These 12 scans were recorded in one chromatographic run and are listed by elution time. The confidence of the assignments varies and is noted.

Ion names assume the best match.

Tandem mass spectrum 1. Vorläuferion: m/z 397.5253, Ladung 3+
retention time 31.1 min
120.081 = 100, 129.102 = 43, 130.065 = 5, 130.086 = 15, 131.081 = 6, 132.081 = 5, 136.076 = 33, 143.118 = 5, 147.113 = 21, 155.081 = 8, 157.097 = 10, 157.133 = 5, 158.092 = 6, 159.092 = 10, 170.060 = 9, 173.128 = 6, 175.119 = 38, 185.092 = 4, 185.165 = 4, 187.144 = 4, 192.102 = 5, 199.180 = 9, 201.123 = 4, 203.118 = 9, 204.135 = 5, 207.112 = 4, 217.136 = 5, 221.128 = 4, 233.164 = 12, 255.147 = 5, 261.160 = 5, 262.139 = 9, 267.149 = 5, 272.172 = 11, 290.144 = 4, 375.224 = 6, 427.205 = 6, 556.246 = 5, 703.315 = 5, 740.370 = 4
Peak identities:
- y1 +R, 175.119
- y2 +D, 290.144
- y3 +H, 427.205
- y4 +E, 556.246
- y5 +F, 703.315
- b2 +SP, 185.092
- y1-NH3, 158.092
- a2, 157.097
- immonium F, 120.081
Candidates, best first:
1) SPGVFFEHDR (high)

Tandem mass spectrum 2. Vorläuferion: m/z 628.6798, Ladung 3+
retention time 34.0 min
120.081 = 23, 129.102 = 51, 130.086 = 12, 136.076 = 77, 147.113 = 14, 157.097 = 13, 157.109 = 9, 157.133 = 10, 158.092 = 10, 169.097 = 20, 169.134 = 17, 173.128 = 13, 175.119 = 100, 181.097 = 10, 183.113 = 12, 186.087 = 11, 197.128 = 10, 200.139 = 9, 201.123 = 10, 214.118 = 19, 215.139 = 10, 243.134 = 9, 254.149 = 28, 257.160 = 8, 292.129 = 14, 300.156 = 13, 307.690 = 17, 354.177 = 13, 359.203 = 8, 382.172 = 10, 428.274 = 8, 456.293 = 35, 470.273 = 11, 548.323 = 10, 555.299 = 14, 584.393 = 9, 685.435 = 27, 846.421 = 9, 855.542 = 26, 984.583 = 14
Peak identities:
- y1 +R, 175.119
- y3 +PS, 359.203
- y5²⁺ +VR, 307.690
- y8²⁺ +PVE, 470.273
- b6, 555.299
- b8 +YQ, 846.421
- y1-H2O, 157.109
- y1-NH3, 158.092
- b2-NH3²⁺, 120.081
- internal GGA, 186.087
- internal VGG, 214.118
- immonium Y, 136.076
Candidates, best first:
1) RVGGANYQVPVEVRPSR (fairly high)

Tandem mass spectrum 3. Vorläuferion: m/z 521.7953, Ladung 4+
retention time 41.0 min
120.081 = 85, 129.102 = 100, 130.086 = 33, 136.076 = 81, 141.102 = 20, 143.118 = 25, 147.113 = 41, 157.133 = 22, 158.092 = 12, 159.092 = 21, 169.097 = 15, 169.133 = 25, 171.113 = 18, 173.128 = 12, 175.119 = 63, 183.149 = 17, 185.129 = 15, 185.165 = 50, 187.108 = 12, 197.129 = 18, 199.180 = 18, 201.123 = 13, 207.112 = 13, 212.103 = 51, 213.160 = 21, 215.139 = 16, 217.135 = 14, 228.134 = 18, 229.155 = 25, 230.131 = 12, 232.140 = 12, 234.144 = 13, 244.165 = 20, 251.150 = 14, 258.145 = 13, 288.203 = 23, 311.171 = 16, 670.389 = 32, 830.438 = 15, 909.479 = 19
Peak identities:
- y1 +K, 147.113
- y2 +S, 234.144
- y8, 909.479
- y1-H2O, 129.102
- y1-NH3, 130.086
Candidates, best first:
1) VKQELVAPPNVPVHDQVSK (low)

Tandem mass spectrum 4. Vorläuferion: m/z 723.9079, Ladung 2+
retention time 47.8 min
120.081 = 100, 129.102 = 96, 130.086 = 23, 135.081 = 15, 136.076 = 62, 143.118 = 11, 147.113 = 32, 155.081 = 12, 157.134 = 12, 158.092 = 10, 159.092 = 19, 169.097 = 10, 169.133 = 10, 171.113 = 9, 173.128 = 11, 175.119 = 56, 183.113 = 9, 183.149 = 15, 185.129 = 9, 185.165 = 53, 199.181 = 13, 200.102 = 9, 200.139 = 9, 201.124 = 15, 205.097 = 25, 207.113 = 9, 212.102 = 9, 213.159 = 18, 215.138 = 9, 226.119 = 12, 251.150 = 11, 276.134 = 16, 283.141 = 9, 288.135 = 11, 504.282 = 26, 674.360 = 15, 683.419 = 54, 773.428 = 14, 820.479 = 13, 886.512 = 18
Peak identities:
- y1 +R, 175.119
- y8, 674.360
- y9 +V, 773.428
- y10 +I, 886.512
- y1-NH3, 158.092
- immonium F, 120.081
Candidates, best first:
1) KFDAVIVGAGGSGLR (fairly high)

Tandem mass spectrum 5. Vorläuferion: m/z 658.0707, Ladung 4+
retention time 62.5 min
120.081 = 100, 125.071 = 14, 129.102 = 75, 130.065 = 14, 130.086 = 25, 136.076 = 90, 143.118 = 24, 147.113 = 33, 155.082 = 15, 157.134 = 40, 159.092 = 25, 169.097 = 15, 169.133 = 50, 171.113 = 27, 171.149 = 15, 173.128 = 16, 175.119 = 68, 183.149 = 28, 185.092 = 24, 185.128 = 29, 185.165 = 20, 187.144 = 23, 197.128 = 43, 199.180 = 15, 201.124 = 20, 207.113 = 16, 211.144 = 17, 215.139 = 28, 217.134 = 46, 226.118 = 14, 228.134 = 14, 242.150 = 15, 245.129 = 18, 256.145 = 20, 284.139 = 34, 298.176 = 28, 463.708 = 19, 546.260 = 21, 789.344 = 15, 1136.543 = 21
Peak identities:
- y1 +R, 175.119
- y5, 546.260
- y7 +QD, 789.344
- y8²⁺ +H, 463.708
- y10 +PI, 1136.543
- b2 +VP, 197.128
- a2, 169.133
- internal GAP, 226.118
- immonium F, 120.081
- immonium W, 159.092
Candidates, best first:
1) VPFSANHSGAPWLEPIHQDANGER (fairly high)

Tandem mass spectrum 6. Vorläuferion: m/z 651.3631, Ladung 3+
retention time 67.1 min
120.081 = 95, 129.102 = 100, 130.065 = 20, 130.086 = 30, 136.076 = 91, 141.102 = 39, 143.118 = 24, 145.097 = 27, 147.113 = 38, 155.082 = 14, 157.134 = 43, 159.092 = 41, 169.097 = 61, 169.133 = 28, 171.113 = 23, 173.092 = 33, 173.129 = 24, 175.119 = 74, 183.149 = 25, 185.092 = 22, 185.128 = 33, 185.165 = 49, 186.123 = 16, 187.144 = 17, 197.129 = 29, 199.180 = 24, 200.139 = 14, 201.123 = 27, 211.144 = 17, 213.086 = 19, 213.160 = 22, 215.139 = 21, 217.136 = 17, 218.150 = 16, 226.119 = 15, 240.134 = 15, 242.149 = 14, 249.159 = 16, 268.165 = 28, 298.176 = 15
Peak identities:
- y1 +R, 175.119
- b2 +IA, 185.128
- a2, 157.134
Candidates, best first:
1) IAPAVAEAAMASGVATRPIR (low)

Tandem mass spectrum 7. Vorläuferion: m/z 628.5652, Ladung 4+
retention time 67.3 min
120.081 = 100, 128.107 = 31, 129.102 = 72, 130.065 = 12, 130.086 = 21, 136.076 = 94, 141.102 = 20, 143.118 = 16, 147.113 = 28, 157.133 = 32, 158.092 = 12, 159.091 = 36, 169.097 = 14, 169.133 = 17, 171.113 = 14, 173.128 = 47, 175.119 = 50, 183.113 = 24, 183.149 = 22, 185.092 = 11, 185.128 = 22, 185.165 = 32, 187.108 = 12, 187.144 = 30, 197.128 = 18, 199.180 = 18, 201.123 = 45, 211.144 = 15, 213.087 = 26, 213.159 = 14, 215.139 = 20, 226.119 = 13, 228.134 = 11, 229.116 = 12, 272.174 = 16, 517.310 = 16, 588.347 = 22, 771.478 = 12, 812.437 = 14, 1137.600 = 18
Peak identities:
- y1 +R, 175.119
- y5, 517.310
- y6 +A, 588.347
- y8 +SH, 812.437
- y11 +PDL, 1137.600
- b2 +VT, 201.123
- y1-NH3, 158.092
- b2-H2O, 183.113
- a2, 173.128
- immonium Y, 136.076
- immonium W, 159.091
Candidates, best first:
1) VTIWGNHSSTQYPDLSHATIGAR (fairly high)
Protein: Malate dehydrogenase (mdh, R4Z1M3)
Position in protein: 183-205

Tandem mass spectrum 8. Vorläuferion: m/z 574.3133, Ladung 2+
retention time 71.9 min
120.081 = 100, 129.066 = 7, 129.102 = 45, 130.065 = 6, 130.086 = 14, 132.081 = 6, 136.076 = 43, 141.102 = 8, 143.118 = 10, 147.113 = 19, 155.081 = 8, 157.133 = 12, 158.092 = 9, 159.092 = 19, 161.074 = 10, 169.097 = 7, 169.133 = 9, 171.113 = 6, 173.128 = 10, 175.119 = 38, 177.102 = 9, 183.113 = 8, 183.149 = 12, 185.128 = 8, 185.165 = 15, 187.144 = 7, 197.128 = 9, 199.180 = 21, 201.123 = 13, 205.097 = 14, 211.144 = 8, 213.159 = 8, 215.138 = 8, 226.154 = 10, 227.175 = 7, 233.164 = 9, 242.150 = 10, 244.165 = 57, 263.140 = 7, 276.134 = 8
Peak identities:
- y1 +K, 147.113
- y2 +P, 244.165
- y1-H2O, 129.102
- y1-NH3, 130.086
- y2-H2O, 226.154
- a2, 161.074
- internal GAI, 242.150
- internal FGA, 276.134
- immonium F, 120.081
Candidates, best first:
1) GMFGAIIVDPK (low)
2) RMRTTPVMR (very low)
Different peptides fit this precursor.

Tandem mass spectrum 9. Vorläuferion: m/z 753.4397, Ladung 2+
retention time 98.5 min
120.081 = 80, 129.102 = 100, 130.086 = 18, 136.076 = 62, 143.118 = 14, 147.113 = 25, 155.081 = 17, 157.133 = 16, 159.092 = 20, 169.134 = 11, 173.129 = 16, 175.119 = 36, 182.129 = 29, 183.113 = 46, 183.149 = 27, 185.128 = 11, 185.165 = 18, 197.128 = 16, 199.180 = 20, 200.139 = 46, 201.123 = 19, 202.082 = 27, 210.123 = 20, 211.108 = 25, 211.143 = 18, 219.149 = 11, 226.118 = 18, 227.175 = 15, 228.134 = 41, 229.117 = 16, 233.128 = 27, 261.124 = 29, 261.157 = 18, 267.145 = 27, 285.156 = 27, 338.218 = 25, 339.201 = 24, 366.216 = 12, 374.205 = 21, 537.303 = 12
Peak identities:
- y1 +K, 147.113
- y2 +N, 261.157
- y4 +YL, 537.303
- b2 +QV, 228.134
- b3 +G, 285.156
- y1-H2O, 129.102
- y1-NH3, 130.086
- b2-H2O, 210.123
- b2-NH3, 211.108
- b3-H2O, 267.145
- b4-H2O, 366.216
- a2, 200.139
- internal PYI, 374.205
- immonium Y, 136.076
Candidates, best first:
1) QVGVPYIIVYLNK (fairly high)
Protein: Elongation factor Tu (tuf, A0ABX1TV32)
Position in protein: 125-137

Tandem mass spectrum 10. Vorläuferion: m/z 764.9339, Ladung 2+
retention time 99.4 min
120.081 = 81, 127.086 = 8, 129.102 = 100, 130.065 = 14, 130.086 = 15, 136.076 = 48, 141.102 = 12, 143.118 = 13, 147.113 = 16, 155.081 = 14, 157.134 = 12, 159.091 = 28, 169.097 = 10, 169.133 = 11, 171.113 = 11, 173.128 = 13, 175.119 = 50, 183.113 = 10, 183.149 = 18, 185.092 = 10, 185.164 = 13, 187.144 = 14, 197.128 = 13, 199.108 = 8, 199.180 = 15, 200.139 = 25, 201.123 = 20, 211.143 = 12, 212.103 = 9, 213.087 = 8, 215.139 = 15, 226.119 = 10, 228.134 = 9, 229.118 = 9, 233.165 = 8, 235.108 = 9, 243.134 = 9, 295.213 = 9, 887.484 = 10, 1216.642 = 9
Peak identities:
- y1 +R, 175.119
- y7, 887.484
- y10 +ESL, 1216.642
- b2 +AK, 200.139
- b2-NH3, 183.113
- b3-H2O, 295.213
Candidates, best first:
1) AKLESLVEELIER (fairly high)

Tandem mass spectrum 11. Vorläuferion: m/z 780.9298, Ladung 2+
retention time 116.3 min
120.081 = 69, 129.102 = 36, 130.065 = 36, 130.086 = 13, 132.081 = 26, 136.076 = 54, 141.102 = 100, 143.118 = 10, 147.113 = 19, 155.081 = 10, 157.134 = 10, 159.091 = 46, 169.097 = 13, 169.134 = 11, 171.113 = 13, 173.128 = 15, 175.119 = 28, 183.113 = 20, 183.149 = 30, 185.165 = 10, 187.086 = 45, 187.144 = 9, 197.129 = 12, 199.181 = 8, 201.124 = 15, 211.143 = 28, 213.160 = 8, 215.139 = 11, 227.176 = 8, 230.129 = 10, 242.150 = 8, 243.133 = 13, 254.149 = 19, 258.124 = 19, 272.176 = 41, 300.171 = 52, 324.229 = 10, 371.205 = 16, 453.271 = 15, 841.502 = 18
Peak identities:
- y1 +K, 147.113
- y7, 841.502
- b2 +LW, 300.171
- b3 +A, 371.205
- y1-H2O, 129.102
- y1-NH3, 130.086
- a2, 272.176
- internal PIL, 324.229
- internal PILE, 453.271
- immonium Y, 136.076
- immonium W, 159.091
Candidates, best first:
1) LWAWYPILELEK (fairly high)
Protein: Cytochrome c oxidase (B(O/a)3-type) chain II (ACCUM_0636, A0A5S4EK33)
Position in protein: 100-111

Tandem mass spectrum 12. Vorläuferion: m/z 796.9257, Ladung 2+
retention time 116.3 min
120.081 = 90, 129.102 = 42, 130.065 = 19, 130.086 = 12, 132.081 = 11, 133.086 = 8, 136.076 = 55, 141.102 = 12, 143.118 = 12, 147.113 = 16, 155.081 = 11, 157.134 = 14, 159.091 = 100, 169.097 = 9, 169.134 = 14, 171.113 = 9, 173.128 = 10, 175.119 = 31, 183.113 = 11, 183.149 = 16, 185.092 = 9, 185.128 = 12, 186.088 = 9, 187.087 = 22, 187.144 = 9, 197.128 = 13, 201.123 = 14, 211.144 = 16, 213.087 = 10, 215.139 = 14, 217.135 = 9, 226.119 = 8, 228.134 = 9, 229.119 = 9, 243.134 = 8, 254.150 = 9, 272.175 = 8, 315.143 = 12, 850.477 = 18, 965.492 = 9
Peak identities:
- y1 +R, 175.119
- y8, 850.477
- y9 +D, 965.492
- b3 +GAW, 315.143
- immonium F, 120.081
- immonium W, 159.091
Candidates, best first:
1) GAWLTVDGIFGSLTR (fairly high)
Protein: Peptidoglycan-binding domain 1 protein (BN381_40045, R4Z550)
Position in protein: 26-40

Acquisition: Long-term metaproteomics, resolved with metagenomes, was combined with ex situ kinetic tests to study the ecophysiology of a nitrous oxide (N2O)-emitting wastewater treatment plant community across seasons. The aim was to find the environmental and operational triggers of nitrification imbalance that lead to N2O emissions. Runs are activated sludge biomass samples collected over time. Conditions of this sample: organism: wastewater treatment plant microbial community; extract: total protein, tryptic peptides. Protease used: trypsin. Spectra from Q Exactive Plus, fragmentation method HCD.